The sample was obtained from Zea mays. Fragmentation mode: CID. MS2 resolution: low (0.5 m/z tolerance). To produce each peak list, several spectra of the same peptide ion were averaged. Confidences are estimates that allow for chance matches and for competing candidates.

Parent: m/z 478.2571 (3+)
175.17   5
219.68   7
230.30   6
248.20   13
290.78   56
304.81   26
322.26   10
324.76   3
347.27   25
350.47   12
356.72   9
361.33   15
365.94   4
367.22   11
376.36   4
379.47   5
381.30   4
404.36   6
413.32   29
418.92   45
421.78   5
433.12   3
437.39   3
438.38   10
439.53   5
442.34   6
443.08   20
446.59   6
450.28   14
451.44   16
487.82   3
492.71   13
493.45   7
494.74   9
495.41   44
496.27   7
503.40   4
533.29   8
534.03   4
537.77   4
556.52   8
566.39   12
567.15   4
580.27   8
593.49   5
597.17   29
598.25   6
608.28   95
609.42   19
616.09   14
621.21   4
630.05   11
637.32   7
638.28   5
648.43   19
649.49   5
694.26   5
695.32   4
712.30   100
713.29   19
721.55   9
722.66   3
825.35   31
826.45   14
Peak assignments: 712.30 y5; 608.28 b4; 418.92 b6^2+; 495.41 b3; 825.35 y6; 597.17 y4; 413.32 y6^2+; 304.81 b4^2+; 713.29 y5 isotope; 609.42 b4 isotope; 361.33 b5^2+; 450.28 y3; 826.45 y6 isotope; 248.20 b3^2+; 492.71 b7^2+; 367.22 b1; 630.05 b9^2+; 322.26 y2; 438.38 b2; 356.72 y5^2+; 721.55 b5; 580.27 y4-NH3; 219.68 b2^2+; 496.27 b3 isotope; 598.25 y4 isotope; 175.17 y1; 694.26 y5-H2O; 722.66 b5 isotope
ID: (+229.16)-HAGIIDM(+15.99)QFR
Confidence: confident
Mods: a TMT 6/10/11-plex tag on the N-terminus and oxidation on M7
Formula: C60[13C]4H102N17[15N]O17S
Monoisotopic mass: 1431.7496 Da
Matched intensity: 66%